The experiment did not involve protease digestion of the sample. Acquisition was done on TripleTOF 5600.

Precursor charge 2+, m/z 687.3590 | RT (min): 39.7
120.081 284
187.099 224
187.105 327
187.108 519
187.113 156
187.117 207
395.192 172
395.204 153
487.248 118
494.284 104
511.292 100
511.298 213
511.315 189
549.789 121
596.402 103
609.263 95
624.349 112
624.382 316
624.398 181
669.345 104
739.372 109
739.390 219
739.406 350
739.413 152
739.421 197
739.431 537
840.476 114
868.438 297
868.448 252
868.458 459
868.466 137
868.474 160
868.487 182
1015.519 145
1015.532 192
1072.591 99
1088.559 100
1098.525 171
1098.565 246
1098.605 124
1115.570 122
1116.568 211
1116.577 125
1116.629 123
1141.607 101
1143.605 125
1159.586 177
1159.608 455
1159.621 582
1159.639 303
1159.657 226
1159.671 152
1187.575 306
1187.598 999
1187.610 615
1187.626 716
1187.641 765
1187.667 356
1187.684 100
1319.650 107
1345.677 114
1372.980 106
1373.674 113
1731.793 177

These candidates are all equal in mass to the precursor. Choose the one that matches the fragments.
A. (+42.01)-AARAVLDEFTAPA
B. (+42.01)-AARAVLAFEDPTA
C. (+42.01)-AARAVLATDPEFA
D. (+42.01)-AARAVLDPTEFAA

Choose A, (+42.01)-AARAVLDEFTAPA. Matching the b and y ions to the spectrum gives 8 for A, 2 for B, 2 for C and 3 for D.

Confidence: very strong
Assigned peaks:
- 1187.610: b11
- 187.108: y2
- 1159.608: a11
- 624.382: b6
- 120.081: immonium F
- 868.448: b8
- 1098.565: b10-H2O
- 511.298: b5
- 1116.568: b10
- 395.204: b4-NH3
- 739.413: b7
- 1015.519: b9
- 1088.559: a10